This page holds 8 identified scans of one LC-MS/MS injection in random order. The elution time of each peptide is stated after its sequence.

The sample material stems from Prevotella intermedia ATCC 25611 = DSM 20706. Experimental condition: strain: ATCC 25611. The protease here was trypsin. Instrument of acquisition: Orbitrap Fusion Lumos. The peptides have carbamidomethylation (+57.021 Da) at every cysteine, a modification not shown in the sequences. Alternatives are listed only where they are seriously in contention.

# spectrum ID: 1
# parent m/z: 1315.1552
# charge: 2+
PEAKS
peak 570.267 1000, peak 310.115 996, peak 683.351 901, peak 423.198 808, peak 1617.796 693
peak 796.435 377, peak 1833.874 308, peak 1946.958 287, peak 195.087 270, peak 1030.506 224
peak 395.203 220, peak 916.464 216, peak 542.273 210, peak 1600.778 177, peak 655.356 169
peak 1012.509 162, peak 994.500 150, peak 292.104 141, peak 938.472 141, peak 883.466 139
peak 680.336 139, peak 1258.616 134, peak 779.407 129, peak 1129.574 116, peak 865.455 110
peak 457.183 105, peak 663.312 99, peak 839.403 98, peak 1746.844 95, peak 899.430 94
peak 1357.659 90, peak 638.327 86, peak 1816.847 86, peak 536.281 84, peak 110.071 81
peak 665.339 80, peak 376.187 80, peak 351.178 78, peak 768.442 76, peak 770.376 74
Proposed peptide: GHDIFILSEPYVEVNHVQQYNK, probability 0.99
Assigned peaks:
b5	570.27
b3	310.12
b6	683.35
b4	423.20
y13	1617.80
b7	796.44
y15	1833.87
y16	1946.96
b2	195.09
y8	1030.51
a4	395.20
y7	916.46
a5	542.27
y13-NH3	1600.78
a6	655.36
b9	1012.51
b9-H2O	994.50
b3-H2O	292.10
b8	883.47
y5	680.34
y10	1258.62
y6	779.41
y9	1129.57
b8-H2O	865.46
y5-NH3	663.31
y14	1746.84
y7-NH3	899.43
y15-NH3	1816.85
imm. H	110.07
b6-H2O	665.34
internal DIF	376.19
internal VNH	351.18
a7	768.44
Recorded at 41.9 min

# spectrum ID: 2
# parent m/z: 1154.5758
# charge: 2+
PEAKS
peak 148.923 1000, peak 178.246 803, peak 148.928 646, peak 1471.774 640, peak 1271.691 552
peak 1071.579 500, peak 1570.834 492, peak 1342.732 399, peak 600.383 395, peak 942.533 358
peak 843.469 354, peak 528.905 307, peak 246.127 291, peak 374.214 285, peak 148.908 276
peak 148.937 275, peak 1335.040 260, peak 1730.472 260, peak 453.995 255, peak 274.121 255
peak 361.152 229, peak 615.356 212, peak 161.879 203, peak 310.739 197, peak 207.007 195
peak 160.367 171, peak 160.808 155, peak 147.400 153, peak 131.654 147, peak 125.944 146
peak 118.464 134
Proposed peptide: CLSETFVEATVEVAGDLLGAAR, probability 0.99
Assigned peaks:
y15	1471.77
y13	1271.69
y11	1071.58
y16	1570.83
y14	1342.73
y6	600.38
y10	942.53
y9	843.47
a2	246.13
y4	374.21
b2	274.12
b3	361.15
Recorded at 69.7 min

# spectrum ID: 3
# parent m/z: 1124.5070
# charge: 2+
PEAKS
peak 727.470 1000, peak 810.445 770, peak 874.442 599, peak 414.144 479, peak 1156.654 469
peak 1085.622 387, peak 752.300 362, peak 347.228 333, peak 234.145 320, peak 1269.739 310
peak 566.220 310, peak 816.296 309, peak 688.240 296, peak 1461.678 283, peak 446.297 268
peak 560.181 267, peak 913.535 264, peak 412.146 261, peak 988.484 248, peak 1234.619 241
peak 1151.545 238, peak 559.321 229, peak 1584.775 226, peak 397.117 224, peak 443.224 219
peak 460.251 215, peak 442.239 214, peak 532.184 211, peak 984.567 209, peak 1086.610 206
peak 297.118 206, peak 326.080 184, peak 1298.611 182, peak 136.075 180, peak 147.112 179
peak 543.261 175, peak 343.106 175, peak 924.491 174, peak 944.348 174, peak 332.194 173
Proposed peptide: QGQDATWYFYNPM(ox)AVQQGK, probability 0.99
Assigned peaks:
y8-CH4SO	810.45
y8	874.44
y12	1461.68
b4-NH3	412.15
y9	988.48
y11-CH4SO	1234.62
y10	1151.55
y5	559.32
y4-NH3	443.22
y4	460.25
y4-H2O	442.24
b3-NH3	297.12
y11	1298.61
imm. Y	136.08
y1	147.11
internal PM(ox)AVQ	543.26
y9-CH4SO	924.49
y3	332.19
Recorded at 44.5 min

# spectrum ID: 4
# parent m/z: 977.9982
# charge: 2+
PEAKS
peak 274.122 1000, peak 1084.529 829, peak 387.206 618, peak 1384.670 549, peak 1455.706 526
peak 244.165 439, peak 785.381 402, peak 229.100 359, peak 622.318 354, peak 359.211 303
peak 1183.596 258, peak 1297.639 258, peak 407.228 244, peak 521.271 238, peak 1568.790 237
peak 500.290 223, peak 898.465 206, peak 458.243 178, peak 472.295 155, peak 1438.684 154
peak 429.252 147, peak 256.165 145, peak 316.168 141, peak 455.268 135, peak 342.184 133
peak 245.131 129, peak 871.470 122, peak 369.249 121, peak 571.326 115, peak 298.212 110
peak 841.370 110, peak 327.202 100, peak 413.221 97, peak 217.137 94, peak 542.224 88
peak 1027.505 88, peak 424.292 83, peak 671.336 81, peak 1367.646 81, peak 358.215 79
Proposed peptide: AAMLLASNVGEIYTNYPK, probability 0.99
Assigned peaks:
b3	274.12
y9	1084.53
b4	387.21
y12	1384.67
y13	1455.71
y2	244.17
y6	785.38
y5	622.32
a4	359.21
y10	1183.60
y11	1297.64
y3	407.23
y4	521.27
y14	1568.79
b5	500.29
y7	898.47
a5	472.30
y13-NH3	1438.68
internal AMLL	429.25
internal AML	316.17
internal ML	245.13
b9	871.47
b6	571.33
internal LLA	298.21
internal ML-CO	217.14
internal YTNY	542.22
y8	1027.51
y12-NH3	1367.65
internal MLL	358.22
Recorded at 47.1 min

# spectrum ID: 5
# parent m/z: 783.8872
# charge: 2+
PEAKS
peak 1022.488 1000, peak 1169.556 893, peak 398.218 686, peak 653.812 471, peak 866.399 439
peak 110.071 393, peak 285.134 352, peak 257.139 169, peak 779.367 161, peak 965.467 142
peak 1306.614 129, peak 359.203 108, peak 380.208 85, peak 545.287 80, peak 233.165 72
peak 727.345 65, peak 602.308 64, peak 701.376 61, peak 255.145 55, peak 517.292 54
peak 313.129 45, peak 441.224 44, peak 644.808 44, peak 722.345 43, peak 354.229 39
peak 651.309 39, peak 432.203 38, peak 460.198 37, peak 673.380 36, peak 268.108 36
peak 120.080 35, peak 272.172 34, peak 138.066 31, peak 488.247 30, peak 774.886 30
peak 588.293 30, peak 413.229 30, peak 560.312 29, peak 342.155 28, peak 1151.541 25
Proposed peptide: IFHFGVSGAYESPR, probability 0.99
Assigned peaks:
y10	1022.49
y11	1169.56
b3	398.22
y12++	653.81
y8	866.40
imm. H	110.07
internal FH	285.13
internal FH-CO	257.14
y7	779.37
y9	965.47
y12	1306.61
y3	359.20
b3-H2O	380.21
b4	545.29
a2	233.17
y13++	727.35
b5	602.31
b6	701.38
y2-NH3	255.15
a4	517.29
internal HFGV	441.22
y12-H2O++	644.81
y6	722.35
y5	651.31
internal FHF	432.20
a6	673.38
imm. F	120.08
y2	272.17
y4	488.25
precursor-H2O++	774.89
internal HFG	342.16
y11-H2O	1151.54
Recorded at 35.7 min

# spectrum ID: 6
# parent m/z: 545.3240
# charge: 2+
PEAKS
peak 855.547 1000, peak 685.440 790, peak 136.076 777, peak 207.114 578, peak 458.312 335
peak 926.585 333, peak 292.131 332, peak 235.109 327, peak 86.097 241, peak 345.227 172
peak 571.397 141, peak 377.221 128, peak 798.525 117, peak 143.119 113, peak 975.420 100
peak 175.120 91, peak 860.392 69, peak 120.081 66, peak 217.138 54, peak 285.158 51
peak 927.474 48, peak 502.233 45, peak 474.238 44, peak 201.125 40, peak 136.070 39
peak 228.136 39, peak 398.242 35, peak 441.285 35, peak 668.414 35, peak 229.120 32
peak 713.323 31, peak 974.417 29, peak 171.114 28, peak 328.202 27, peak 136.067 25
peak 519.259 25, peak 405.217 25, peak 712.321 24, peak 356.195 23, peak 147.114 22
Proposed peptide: YAGINIIGLR, probability 0.99
Assigned peaks:
y8	855.55
y6	685.44
imm. Y	136.08
a2	207.11
y4	458.31
y9	926.59
b3	292.13
b2	235.11
imm. L/I	86.10
y3	345.23
y5	571.40
a4	377.22
y7	798.53
internal GI-CO	143.12
y1	175.12
internal GIN	285.16
b5-NH3	502.23
internal IN	228.14
internal GINI	398.24
y4-NH3	441.29
y6-NH3	668.41
internal GI	171.11
y3-NH3	328.20
b5	519.26
b4	405.22
internal AGIN	356.20
Recorded at 44.8 min

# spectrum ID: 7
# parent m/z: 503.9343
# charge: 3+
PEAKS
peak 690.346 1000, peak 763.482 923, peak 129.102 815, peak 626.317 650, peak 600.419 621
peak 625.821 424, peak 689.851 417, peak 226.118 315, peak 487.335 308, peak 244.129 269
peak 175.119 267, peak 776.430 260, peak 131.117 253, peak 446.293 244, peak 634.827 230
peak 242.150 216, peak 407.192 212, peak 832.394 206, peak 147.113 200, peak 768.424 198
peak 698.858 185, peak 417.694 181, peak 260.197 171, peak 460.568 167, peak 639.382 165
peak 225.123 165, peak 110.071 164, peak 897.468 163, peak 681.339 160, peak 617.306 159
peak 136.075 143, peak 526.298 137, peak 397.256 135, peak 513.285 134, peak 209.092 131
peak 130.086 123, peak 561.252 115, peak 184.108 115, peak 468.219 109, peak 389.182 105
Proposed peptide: IQQDKEEIEHLK, probability 0.99
Assigned peaks:
y11-NH3++	690.35
y1-H2O	129.10
y10-NH3++	626.32
y10-H2O++	625.82
y11-H2O++	689.85
y10++	634.83
b2	242.15
y1	147.11
y6	768.42
y11++	698.86
y2	260.20
y5	639.38
b2-NH3	225.12
imm. H	110.07
y7	897.47
y4	526.30
y3	397.26
y8++	513.29
y1-NH3	130.09
Probably co-isolated: DKYLALKR/2 at m/z 503.81, with y1 175.12, b2 244.13, b3 407.19, y4 487.34, y5 600.42, y6 763.48
Recorded at 22.8 min

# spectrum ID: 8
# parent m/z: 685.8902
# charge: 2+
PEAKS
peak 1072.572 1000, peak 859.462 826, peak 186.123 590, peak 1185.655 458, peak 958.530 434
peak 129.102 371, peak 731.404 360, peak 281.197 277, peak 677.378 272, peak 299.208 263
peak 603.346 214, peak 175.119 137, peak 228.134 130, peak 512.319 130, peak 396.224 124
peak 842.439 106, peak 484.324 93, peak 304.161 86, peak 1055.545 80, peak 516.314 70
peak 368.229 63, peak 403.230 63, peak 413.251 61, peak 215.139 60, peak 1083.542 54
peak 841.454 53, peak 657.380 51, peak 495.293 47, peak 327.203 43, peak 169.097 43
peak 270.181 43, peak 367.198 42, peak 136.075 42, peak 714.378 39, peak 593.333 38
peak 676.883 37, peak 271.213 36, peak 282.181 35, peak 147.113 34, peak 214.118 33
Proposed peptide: GKINVQQSLVER, probability 0.99
Assigned peaks:
y9	1072.57
y7	859.46
b2	186.12
y10	1185.66
y8	958.53
y6	731.40
b3-H2O	281.20
precursor-NH3++	677.38
b3	299.21
y5	603.35
y1	175.12
internal IN	228.13
b5	512.32
b4-NH3	396.22
y7-NH3	842.44
a5	484.32
y2	304.16
y9-NH3	1055.55
y4	516.31
y3	403.23
b4	413.25
y7-H2O	841.45
y11++	657.38
b5-NH3	495.29
internal INV	327.20
b2-NH3	169.10
y6-NH3	714.38
y10++	593.33
precursor-H2O++	676.88
a3	271.21
b3-NH3	282.18
internal NV	214.12
Recorded at 27.0 min